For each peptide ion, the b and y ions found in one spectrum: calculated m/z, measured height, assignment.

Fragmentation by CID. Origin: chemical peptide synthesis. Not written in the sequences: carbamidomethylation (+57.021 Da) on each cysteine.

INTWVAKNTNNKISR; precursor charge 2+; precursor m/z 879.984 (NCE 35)
- 262.15		3 "y2+"
- 329.18		5 "b3+"
- 375.24		5 "y3+"
- 503.33		4 "y4+"
- 515.26		3 "b4+"
- 537.80		2 "y9++"
- 571.80		4 "b10++"
- 573.32		8 "y10++"
- 614.33		7 "b5+"
- 617.37		6 "y5+"
- 622.86		10 "y11++"
- 685.37		6 "b6+"
- 715.90		24 "y12++"
- 731.42		11 "y6+"
- 749.41		4 "b13++"
- 766.42		39 "y13++"
- 813.46		5 "b7+"
- 823.44		18 "y14++"
- 832.46		24 "y7+"
- 927.50		4 "b8+"
- 946.51		90 "y8+"
- 1028.55		3 "b9+"
- 1074.60		55 "y9+"
- 1142.60		3 "b10+"
- 1145.64		100 "y10+"
- 1244.71		35 "y11+"
- 1256.64		2 "b11+"
- 1384.73		5 "b12+"
- 1430.79		5 "y12+"
- 1497.82		4 "b13+"
- 1531.83		2 "y13+"
- 1584.85		3 "b14+"

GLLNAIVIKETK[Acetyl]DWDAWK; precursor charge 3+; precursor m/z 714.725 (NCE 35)
- 260.13		1 "y4++"
- 284.20		7 "b3+"
- 333.19		6 "y2+"
- 353.17		2 "y5++"
- 398.24		10 "b4+"
- 404.23		8 "y3+"
- 461.81		1 "b9++"
- 469.28		19 "b5+"
- 495.74		2 "y7++"
- 519.26		4 "y4+"
- 526.33		9 "b10++"
- 546.26		8 "y8++"
- 576.85		12 "b11++"
- 582.36		13 "b6+"
- 610.78		8 "y9++"
- 661.91		12 "b12++"
- 674.83		28 "y10++"
- 681.43		18 "b7+"
- 705.34		77 "y5+"
- 719.42		1 "b13++"
- 731.37		43 "y11++"
- 780.91		87 "y12++"
- 794.51		15 "b8+"
- 812.46		12 "b14++"
- 820.36		35 "y6+"
- 837.45		100 "y13++"
- 869.97		11 "b15++"
- 872.97		25 "y14++"
- 905.49		8 "b16++"
- 922.61		6 "b9+"
- 929.99		93 "y15++"
- 986.53		79 "y16++"
- 990.47		17 "y7+"
- 998.53		34 "b17++"
- 1043.07		1 "y17++"
- 1051.65		3 "b10+"
- 1091.52		2 "y8+"
- 1152.70		4 "b11+"
- 1220.56		1 "y9+"
- 1437.83		1 "b13+"

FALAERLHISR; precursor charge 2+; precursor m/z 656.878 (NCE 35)
- 219.11		22 "b2+"
- 262.15		21 "y2+"
- 313.19		6 "y5++"
- 332.20		19 "b3+"
- 375.24		28 "y3+"
- 391.24		100 "y6++"
- 401.23		2 "b7++"
- 403.23		7 "b4+"
- 455.76		47 "y7++"
- 469.76		63 "b8++"
- 491.28		16 "y8++"
- 512.29		75 "y4+"
- 526.31		44 "b9++"
- 532.28		7 "b5+"
- 547.83		31 "y9++"
- 569.82		27 "b10++"
- 583.34		12 "y10++"
- 625.38		76 "y5+"
- 688.38		38 "b6+"
- 781.48		8 "y6+"
- 801.46		27 "b7+"
- 910.52		10 "y7+"
- 938.52		62 "b8+"
- 981.56		6 "y8+"
- 1051.60		39 "b9+"
- 1094.64		7 "y9+"
- 1138.64		42 "b10+"
- 1165.68		2 "y10+"

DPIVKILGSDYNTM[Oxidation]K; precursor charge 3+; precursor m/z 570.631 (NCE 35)
- 213.09		10 "b2+"
- 277.17		2 "b5++"
- 294.15		2 "y2+"
- 326.17		22 "b3+"
- 333.71		2 "b6++"
- 336.65		7 "y5++"
- 390.25		12 "b7++"
- 394.17		3 "y6++"
- 395.20		11 "y3+"
- 418.77		1 "b8++"
- 425.24		16 "b4+"
- 437.68		10 "y7++"
- 462.28		6 "b9++"
- 466.19		16 "y8++"
- 509.24		17 "y4+"
- 519.80		19 "b10++"
- 522.74		6 "y9++"
- 553.33		35 "b5+"
- 579.28		3 "y10++"
- 601.33		6 "b11++"
- 643.33		41 "y11++"
- 658.35		10 "b12++"
- 666.42		9 "b6+"
- 672.30		20 "y5+"
- 692.86		94 "y12++"
- 708.87		5 "b13++"
- 749.40		100 "y13++"
- 779.50		13 "b7+"
- 782.39		5 "b14++"
- 787.33		14 "y6+"
- 797.93		2 "y14++"
- 836.52		8 "b8+"
- 874.36		3 "y7+"
- 923.56		3 "b9+"
- 931.38		17 "y8+"
- 1038.58		3 "b10+"
- 1044.47		2 "y9+"
- 1157.55		1 "y10+"

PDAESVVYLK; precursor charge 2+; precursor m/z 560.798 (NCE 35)
- 213.09		31 "b2+"
- 260.20		8 "y2+"
- 284.12		19 "b3+"
- 413.17		28 "b4+"
- 423.26		30 "y3+"
- 500.20		6 "b5+"
- 512.27		1 "y9++"
- 522.33		25 "y4+"
- 599.27		7 "b6+"
- 621.40		17 "y5+"
- 698.34		13 "b7+"
- 708.43		74 "y6+"
- 837.47		37 "y7+"
- 861.40		9 "b8+"
- 908.51		100 "y8+"
- 974.48		7 "b9+"
- 1023.54		49 "y9+"

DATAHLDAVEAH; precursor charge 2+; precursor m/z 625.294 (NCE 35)
- 227.11		15 "y2+"
- 288.12		5 "b3+"
- 305.15		5 "b6++"
- 356.16		8 "y3+"
- 359.16		2 "b4+"
- 362.67		2 "b7++"
- 377.69		3 "y7++"
- 398.19		7 "b8++"
- 446.22		34 "y8++"
- 447.72		6 "b9++"
- 455.22		11 "y4+"
- 481.74		27 "y9++"
- 496.22		20 "b5+"
- 512.24		22 "b10++"
- 526.26		36 "y5+"
- 532.26		42 "y10++"
- 567.78		100 "y11++"
- 609.30		55 "b6+"
- 641.29		22 "y6+"
- 724.33		15 "b7+"
- 754.37		58 "y7+"
- 795.36		15 "b8+"
- 891.43		35 "y8+"
- 894.43		31 "b9+"
- 962.47		9 "y9+"
- 1023.47		35 "b10+"
- 1063.52		3 "y10+"
- 1094.51		67 "b11+"
- 1134.55		1 "y11+"

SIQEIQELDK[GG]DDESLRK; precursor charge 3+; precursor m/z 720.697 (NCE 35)
- 316.69		3 "y5++"
- 329.18		6 "b3+"
- 374.20		3 "y6++"
- 431.72		2 "y7++"
- 458.22		11 "b4+"
- 503.33		2 "y4+"
- 552.79		17 "y8++"
- 571.31		6 "b5+"
- 610.30		11 "y9++"
- 632.37		6 "y5+"
- 649.83		3 "b10++"
- 666.84		10 "y10++"
- 699.37		2 "b6+"
- 731.36		13 "y11++"
- 747.40		4 "y6+"
- 764.86		2 "b12++"
- 795.39		23 "y12++"
- 828.41		2 "b7+"
- 851.93		30 "y13++"
- 862.43		2 "y7+"
- 916.46		56 "y14++"
- 941.49		1 "b8+"
- 980.48		100 "y15++"
- 1007.49		3 "b16++"
- 1056.52		2 "b9+"
- 1104.56		2 "y8+"